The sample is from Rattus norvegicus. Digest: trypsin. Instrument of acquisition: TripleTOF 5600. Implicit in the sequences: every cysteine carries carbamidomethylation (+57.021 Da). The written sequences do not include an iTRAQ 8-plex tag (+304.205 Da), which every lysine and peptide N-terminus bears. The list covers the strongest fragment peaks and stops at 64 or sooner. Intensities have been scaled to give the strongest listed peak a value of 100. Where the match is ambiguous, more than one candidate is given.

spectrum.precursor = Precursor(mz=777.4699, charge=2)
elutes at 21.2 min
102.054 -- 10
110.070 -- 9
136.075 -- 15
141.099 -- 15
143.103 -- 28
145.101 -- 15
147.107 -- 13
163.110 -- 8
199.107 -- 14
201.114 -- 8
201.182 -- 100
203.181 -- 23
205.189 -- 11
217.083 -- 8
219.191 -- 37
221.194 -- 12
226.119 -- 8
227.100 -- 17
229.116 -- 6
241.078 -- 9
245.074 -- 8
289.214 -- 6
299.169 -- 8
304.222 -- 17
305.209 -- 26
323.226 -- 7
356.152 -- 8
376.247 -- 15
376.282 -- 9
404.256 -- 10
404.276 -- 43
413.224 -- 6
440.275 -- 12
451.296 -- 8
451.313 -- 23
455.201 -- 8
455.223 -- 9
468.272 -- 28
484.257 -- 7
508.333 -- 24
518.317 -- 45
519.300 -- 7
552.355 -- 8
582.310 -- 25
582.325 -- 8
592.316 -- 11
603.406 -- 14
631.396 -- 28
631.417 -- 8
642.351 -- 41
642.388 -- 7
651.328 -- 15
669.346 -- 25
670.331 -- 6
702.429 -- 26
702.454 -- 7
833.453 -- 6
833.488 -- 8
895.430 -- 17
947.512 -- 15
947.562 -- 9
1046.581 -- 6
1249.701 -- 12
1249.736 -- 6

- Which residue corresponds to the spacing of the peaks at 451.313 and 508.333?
  The difference is 57.020, which corresponds to glycine (G), residue mass 57.021.

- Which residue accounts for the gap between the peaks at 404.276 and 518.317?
  The spacing of 114.041 matches asparagine (N), whose residue mass is 114.043.

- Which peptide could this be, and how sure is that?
  VNLAMNVGK, high

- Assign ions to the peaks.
  intact tag at 305.21, a(1) at 376.28, b(1) at 404.28, y(1) at 451.31, y(2) at 508.33, b(2) at 518.32, a(3) at 603.41, b(3) at 631.40, b(4) at 702.43, b(5) at 833.49, b(6) at 947.51, b(7) at 1046.58

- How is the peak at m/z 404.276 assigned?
  m/z 404.276, ion b(1), the first residue (V), charge 1+.

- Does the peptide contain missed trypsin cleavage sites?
  Missed sites: 0.

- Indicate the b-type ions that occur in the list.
  b1, b2, b3, b4, b5, b6 and b7.